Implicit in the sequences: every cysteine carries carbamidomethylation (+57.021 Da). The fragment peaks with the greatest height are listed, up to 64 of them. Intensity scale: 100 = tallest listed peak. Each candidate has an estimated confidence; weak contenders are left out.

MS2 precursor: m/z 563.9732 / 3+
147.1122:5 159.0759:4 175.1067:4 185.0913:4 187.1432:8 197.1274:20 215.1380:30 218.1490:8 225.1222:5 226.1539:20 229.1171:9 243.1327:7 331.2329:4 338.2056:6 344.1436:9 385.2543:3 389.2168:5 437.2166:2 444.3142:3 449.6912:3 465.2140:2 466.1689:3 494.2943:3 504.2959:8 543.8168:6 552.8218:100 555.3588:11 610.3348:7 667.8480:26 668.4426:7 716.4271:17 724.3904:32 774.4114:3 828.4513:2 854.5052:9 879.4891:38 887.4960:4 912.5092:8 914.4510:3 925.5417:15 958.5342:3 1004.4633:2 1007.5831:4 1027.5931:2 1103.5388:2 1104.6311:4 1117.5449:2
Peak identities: 147.1122 (y1) | 218.1490 (y2) | 331.2329 (y3) | 444.3142 (y4) | 716.4271 (y7) | 879.4891 (y8) | 1007.5831 (y9) | 504.2959 (y9^2+) | 1104.6311 (y10) | 552.8218 (y10^2+) | 610.3348 (y11^2+) | 667.8480 (y12^2+) | 724.3904 (y13^2+) | 243.1327 (b2) | 543.8168 (y10-H2O^2+) | 225.1222 (b2-H2O) | 338.2056 (b3-H2O) | 215.1380 (a2) | 226.1539 (int(PK)) | 229.1171 (int(LD)) | 344.1436 (int(LDD)) | 389.2168 (int(PKY))
Best match: EILDDPKYGSQILAK [confident]
Modifications: none
Molecular formula: C76H124N18O25
Calculated mass: 1688.8985 Da
Precursor error: -0.4 ppm
Matched intensity: 73%
Backbone bonds with an ion: 11 of 14
Order taken from the database: E1-I2, G9-Q11
Probable co-eluting peptide: TTAGEIGILPR, 2+, precursor 564.32. Ions: 385.2543 (y3) | 555.3588 (y5) | 668.4426 (y6) | 854.5052 (y8) | 925.5417 (y9)

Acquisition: Digestion enzyme: trypsin. Mass spectrometer Orbitrap Fusion Lumos, fragmentation HCD.